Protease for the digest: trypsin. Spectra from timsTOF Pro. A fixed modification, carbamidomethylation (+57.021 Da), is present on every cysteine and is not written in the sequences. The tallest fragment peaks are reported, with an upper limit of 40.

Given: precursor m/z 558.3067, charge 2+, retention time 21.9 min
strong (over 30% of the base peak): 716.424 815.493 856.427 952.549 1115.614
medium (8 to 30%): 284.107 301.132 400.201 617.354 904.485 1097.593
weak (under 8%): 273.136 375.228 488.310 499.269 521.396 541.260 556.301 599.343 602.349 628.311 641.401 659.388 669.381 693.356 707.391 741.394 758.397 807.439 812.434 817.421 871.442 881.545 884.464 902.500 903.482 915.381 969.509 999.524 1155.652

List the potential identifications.
YHVVELDLK
P(correct): 99%

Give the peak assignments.
1115.614  prec
815.493  y7
716.424  y6
856.427  b7
952.549  y8
301.132  b2
400.201  b3
617.354  y5
628.311  b5
741.394  b6
273.136  a2
499.269  b4
599.343  y5-H2O
488.310  y4
375.228  y3
969.509  b8

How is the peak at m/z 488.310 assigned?
That peak, m/z 488.310, is y4: the last 4 residues (LDLK), charge 1+.

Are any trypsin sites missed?
Missed cleavages: none.

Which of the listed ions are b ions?
b2, b3, b4, b5, b6, b7 and b8.